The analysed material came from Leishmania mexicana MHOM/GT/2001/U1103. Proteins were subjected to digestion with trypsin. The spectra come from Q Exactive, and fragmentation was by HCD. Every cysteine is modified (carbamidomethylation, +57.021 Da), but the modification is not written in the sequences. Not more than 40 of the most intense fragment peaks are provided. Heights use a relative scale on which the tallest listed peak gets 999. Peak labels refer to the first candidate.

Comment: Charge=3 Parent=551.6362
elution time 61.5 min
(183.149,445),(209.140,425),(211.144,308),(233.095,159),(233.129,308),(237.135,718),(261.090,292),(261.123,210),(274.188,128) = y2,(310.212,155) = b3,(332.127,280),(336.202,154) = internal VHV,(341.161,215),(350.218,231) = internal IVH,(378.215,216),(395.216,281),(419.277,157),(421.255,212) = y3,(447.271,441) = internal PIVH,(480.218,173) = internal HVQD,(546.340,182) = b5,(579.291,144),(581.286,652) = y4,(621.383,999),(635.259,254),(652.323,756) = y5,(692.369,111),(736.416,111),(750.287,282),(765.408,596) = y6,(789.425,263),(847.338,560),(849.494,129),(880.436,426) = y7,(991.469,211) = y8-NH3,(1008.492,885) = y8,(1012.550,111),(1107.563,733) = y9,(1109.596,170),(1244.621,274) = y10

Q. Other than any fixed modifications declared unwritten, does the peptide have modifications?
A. No, nothing to report.

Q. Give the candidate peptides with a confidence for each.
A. {"VPIVHVQDLACFVR": "99%"}

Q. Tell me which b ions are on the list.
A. b3 and b5.